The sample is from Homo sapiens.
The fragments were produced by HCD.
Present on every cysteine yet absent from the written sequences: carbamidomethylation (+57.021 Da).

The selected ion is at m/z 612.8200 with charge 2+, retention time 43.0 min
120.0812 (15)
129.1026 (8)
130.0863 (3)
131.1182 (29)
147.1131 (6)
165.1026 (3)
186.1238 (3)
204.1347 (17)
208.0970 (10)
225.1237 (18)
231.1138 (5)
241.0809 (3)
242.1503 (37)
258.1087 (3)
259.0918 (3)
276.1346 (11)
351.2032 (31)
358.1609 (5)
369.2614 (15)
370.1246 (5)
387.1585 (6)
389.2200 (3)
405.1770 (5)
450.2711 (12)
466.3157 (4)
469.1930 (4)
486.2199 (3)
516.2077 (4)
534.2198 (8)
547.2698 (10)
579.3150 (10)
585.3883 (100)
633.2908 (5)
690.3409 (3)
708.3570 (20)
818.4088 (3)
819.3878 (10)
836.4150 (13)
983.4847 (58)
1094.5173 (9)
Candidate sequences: {"LQFQEEVFGK": "near certain"}
PTMs: none
Molecular formula: C57H85N13O17
Theoretical neutral mass: 1223.6186 Da
Precursor error: +5.6 ppm
From protein: SWI/SNF complex subunit SMARCC2 (SMARCC2, Q8TAQ2)
Residues: 57-66
Organism: Homo sapiens
Order taken from the database: L1-Q2
Ions assigned: 147.1131 [y1], 204.1347 [y2], 351.2032 [y3], 450.2711 [y4], 579.3150 [y5], 708.3570 [y6], 836.4150 [y7], 983.4847 [y8], 242.1503 [b2], 389.2200 [b3], 129.1026 [y1-H2O], 130.0863 [y1-NH3], 186.1238 [y2-H2O], 690.3409 [y6-H2O], 818.4088 [y7-H2O], 819.3878 [y7-NH3], 1094.5173 [y9-NH3], 547.2698 [y9-H2O^2+], 225.1237 [b2-NH3], 241.0809 [int EE-H2O], 258.1087 [int QE], 259.0918 [int EE], 276.1346 [int QF], 358.1609 [int EEV], 405.1770 [int FQE], 486.2199 [int QEEV], 534.2198 [int FQEE], 120.0812 [F immonium]